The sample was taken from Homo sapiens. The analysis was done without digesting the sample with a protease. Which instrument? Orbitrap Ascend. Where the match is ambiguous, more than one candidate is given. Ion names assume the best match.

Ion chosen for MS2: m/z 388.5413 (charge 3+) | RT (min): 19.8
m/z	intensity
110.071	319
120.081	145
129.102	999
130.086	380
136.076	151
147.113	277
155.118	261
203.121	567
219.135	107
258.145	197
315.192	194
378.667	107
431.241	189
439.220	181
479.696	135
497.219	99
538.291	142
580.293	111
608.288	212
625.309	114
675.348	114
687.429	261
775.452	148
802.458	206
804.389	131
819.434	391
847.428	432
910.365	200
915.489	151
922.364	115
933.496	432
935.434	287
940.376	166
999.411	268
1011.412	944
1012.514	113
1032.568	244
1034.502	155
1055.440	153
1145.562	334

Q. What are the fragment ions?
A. 147.113 = y1 +K; 431.241 = y3 +HF; 687.429 = y5 +KK; 802.458 = y6 +D; 933.496 = y7 +M; 1032.568 = y8 +V; 129.102 = y1-H2O; 130.086 = y1-NH3; 915.489 = y7-H2O; 203.121 = a2; 110.071 = immonium H; 120.081 = immonium F

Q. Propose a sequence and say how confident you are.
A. MVMDKKHFK
Estimated confidence: secure, 99%
Likely interfering peptide: KVMEHVYEK, 3+, precursor 388.20. Ions: 439.220 = y3; 538.291 = y4; 625.309 = b5; 675.348 = y5; 804.389 = y6; 935.434 = y7; 1034.502 = y8